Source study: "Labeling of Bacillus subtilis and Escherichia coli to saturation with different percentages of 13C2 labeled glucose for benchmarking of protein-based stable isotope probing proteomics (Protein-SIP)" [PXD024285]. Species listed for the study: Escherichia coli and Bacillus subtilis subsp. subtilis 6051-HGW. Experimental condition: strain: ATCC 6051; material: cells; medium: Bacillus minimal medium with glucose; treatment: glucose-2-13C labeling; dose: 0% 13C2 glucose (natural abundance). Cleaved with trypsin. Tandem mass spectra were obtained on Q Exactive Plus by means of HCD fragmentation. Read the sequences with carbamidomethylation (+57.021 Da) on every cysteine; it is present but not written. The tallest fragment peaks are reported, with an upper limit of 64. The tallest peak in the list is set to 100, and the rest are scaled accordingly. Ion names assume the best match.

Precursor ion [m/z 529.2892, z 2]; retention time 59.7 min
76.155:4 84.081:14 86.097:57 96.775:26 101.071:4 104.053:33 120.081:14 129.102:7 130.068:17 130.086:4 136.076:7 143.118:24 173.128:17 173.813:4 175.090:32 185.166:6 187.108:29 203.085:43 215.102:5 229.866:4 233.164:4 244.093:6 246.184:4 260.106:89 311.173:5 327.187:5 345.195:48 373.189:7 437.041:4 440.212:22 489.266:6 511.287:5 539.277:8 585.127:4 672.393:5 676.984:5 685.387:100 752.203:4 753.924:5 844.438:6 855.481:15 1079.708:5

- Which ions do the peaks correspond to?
  246.184 is y2, 489.266 is y4, 685.387 is y6, 855.481 is y8, 203.085 is b2, 260.106 is b3, 373.189 is b4, 129.102 is y1-H2O, 130.086 is y1-NH3, 175.090 is a2, 345.195 is a4, 244.093 is NE internal, 311.173 is PVN internal, 440.212 is PVNE internal, 84.081 is imm K-NH3, 86.097 is imm L/I, 104.053 is imm M

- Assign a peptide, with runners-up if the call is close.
  MAGIPVNEVK
Certainty: 99%
Competing matches: none